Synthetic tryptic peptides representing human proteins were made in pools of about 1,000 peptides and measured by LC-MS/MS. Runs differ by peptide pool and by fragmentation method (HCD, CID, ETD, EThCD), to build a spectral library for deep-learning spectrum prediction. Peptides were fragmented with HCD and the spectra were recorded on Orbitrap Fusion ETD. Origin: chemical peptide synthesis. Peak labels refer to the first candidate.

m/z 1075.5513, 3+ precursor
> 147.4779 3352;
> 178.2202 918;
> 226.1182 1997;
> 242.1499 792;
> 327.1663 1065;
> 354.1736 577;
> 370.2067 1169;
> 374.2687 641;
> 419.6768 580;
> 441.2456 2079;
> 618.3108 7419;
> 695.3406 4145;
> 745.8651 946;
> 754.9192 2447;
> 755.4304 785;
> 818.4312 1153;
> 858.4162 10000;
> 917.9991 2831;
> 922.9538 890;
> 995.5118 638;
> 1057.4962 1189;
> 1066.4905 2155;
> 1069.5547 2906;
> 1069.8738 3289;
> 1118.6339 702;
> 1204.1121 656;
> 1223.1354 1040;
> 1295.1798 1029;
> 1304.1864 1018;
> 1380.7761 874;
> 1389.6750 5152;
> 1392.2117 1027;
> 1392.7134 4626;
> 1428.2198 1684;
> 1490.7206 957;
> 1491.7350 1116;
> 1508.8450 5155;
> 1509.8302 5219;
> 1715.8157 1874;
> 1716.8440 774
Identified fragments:
* 618.3108 = y6
* 818.4312 = y8
* 1389.6750 = y13
* 695.3406 = y13++
* 1490.7206 = y14
* 745.8651 = y14++
* 1715.8157 = y16
* 858.4162 = y16++
* 1392.2117 = y25++
* 1491.7350 = y27++
* 242.1499 = b2
* 370.2067 = b3
* 441.2456 = b4
* 1118.6339 = b10
* 1380.7761 = b12
* 1508.8450 = b13
* 754.9192 = b13++
* 917.9991 = b16++
* 1295.1798 = b23-NH3++
* 1069.5547 = precursor-NH3+++
* 226.1182 = internal QP
* 327.1663 = internal PQT
* 354.1736 = internal QPQ
* 755.4304 = b13++ isotope
* 1069.8738 = precursor-NH3+++ isotope
* 1392.7134 = y25++ isotope
* 1509.8302 = b13 isotope
* 1716.8440 = y16 isotope
Proposed peptide: LQQAPNQPKIYVQPQTPQSQMSLPASSEK via the M+1 peak
Probability correct: 80%
Next best: LQQAPNQPKIYVQ(deam)PQTPQSQMSLPASSEK (10%)
Either deamidation, or the instrument picked a heavier isotope.
Neutral mass: 3223.632 Da (M+1 peak)